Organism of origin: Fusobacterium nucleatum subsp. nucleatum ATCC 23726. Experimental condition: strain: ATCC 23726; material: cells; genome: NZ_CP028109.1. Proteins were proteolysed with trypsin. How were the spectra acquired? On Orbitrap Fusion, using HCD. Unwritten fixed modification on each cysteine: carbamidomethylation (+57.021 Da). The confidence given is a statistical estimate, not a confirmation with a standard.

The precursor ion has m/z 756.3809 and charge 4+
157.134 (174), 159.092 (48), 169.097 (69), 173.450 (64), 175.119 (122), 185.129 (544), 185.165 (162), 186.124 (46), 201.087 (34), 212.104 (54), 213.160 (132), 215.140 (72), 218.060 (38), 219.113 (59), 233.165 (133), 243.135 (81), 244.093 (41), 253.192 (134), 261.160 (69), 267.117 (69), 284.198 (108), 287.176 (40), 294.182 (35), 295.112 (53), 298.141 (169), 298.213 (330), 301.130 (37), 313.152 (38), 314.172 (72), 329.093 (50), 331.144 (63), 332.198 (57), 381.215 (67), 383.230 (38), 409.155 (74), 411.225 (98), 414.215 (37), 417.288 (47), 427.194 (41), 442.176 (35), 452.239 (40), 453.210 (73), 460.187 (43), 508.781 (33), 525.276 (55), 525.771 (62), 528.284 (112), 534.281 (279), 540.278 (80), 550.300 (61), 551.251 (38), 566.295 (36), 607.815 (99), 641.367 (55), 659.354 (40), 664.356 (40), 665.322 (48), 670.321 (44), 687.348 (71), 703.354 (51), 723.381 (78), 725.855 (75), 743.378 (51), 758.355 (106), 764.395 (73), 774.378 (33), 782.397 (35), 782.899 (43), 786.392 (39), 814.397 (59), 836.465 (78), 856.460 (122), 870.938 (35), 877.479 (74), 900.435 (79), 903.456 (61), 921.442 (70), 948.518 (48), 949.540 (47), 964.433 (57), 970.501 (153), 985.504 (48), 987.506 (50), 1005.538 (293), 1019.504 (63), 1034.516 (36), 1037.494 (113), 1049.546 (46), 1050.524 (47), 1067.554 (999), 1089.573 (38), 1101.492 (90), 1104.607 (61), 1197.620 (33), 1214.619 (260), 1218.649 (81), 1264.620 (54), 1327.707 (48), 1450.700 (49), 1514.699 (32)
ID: LVALECGLEPAEIIWNIHNM(ox)HIYDR (very high, 99%)
Mods: oxidation on M20 | Elemental formula: C135H208N36O39S2 | Precursor error: +3.4 ppm | Explained intensity: 20% | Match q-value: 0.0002 | Protein match: Thymidylate synthase (thyA, Q8RGP6) | Protein's organism: Fusobacterium nucleatum
Peak assignments: a(2) at 185.165 | b(2) at 213.160 | b(8) at 856.460 | y(1) at 175.119 | y(8)-CH4SO at 1037.494 | b(3) at 284.198 | y(8) at 1101.492 | y(7)-CH4SO at 900.435 | y(3) at 453.210 | y(16) 2+ at 1019.504 | y(12) 2+ at 814.397 | y(7) at 964.433 | b(12)-H2O at 1264.620 | y(5) at 703.354 | b(7) at 743.378 | y(16)-CH4SO 2+ at 987.506 | y(11)-CH4SO at 1450.700 | W immonium at 159.092 | b(9) at 985.504 | y(12)-CH4SO 2+ iso1 at 782.899 | y(6)-CH4SO at 786.392 | y(8) 2+ at 551.251 | y(4) at 566.295 | y(13) 2+ at 870.938 | y(12)-CH4SO 2+ at 782.397 | y(11) at 1514.699
Probable second peptide in the scan: IAIFPNTNLFSFK (2+, m/z 756.42): b(2) at 185.129 | y(2) at 294.182 | b(3) at 298.213 | y(3) at 381.215 | y(4) at 528.284 | y(5) at 641.367 | y(8) at 970.501 | y(9) at 1067.554 | y(10) at 1214.619 | b(11) at 1218.649 | y(11) at 1327.707